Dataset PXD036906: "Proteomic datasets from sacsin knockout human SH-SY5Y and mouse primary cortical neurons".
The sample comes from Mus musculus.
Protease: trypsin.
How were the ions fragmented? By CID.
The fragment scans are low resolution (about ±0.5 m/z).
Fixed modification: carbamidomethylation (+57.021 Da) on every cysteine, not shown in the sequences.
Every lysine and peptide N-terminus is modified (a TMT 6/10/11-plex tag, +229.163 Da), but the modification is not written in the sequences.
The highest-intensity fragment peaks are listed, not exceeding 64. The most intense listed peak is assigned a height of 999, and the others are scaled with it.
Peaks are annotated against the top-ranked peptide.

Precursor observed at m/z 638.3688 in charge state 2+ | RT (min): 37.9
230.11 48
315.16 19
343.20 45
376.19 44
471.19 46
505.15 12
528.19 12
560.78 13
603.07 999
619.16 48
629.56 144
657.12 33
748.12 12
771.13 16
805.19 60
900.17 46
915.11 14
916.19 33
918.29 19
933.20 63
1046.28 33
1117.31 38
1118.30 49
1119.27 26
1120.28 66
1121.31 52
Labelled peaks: 343.20 is b(1) | 376.19 is y(1) | 471.19 is b(2) | 505.15 is y(2) | 528.19 is b(3) | 619.16 is y(3) | 657.12 is b(4) | 771.13 is b(5) | 805.19 is y(5) | 900.17 is b(6) | 916.19 is y(6)-NH3 | 933.20 is y(6)
Possible identities:
  LQGENEK 0.98
PTMs: only the fixed ones
Formula: C49[13C]8H96N12[15N]2O18
Calculated mass: 1274.7236 Da
Precursor mass error: -0.4 ppm
Intensity explained: 23%
Bond coverage: 6 of 6
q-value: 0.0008
Taxon: Mus musculus
Order not fixed by the main ion series: none